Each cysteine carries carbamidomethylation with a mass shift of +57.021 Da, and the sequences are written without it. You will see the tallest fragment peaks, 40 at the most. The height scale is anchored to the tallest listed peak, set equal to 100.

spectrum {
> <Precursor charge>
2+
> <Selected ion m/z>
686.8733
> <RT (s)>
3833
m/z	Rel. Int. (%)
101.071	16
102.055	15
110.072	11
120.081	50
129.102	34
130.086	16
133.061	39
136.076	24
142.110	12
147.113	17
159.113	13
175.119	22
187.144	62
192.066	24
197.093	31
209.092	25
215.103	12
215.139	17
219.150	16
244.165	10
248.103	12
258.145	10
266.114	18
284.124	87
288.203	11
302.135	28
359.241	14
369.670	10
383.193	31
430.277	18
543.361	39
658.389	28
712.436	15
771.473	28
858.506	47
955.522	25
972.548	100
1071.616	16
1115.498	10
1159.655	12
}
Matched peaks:
175.119,y1
197.093,b2-H2O
215.103,b2
258.145,int ASV
284.124,b3-H2O
288.203,y2
302.135,b3
359.241,y3
383.193,b4-H2O
430.277,y4
543.361,y5
658.389,y6
771.473,y7
858.506,y8
955.522,y9-NH3
972.548,y9
1071.616,y10
Top hit: [+42.0106]-TASVNSLDLAAIR
Match probability: 0.99
Elemental formula: C58H101N17O21
Calculated mass: 1371.7358 Da
Precursor error: -2.7 ppm
Backbone bonds with an ion: 11 of 12
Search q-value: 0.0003
Source protein: Probable cysteine desulfurase (csd, P9WQ69)
Observed mass: 1371.732 Da
Stretches of unproven order: T1-A2

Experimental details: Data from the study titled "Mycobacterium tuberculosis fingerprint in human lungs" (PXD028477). Organisms in this study: Homo sapiens and Mycobacterium tuberculosis H37Rv. Experimental condition: material: exhaled breath condensate; extract: total protein, trypsin digest. Proteins were digested with trypsin. Spectrometer: Q Exactive HF-X.